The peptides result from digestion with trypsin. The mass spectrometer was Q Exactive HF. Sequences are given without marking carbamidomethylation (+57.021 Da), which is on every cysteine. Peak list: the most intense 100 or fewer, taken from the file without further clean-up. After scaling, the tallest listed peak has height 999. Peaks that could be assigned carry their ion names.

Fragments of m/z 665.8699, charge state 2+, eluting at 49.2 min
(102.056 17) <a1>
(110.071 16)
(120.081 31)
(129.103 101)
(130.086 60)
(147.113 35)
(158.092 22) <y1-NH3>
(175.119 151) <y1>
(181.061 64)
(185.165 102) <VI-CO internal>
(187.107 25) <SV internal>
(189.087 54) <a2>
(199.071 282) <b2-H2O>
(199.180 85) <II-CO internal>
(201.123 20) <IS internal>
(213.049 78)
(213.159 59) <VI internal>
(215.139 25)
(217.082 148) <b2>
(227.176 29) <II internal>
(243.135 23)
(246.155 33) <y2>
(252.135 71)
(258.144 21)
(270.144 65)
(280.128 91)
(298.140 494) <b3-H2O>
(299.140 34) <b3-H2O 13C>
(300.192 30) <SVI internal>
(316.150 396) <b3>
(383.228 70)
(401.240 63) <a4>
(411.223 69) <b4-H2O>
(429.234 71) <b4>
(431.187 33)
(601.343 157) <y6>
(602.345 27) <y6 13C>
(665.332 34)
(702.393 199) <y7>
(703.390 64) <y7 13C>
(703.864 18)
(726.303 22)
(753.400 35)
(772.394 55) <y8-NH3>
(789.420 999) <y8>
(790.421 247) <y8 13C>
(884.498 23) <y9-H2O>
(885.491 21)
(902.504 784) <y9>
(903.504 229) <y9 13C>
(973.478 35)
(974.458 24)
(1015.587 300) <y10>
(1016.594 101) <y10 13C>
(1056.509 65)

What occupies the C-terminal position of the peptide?
Arginine, written R.

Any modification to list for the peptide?
No modification to report.

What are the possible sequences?
#1 ESVIISTGNAIAR | near certain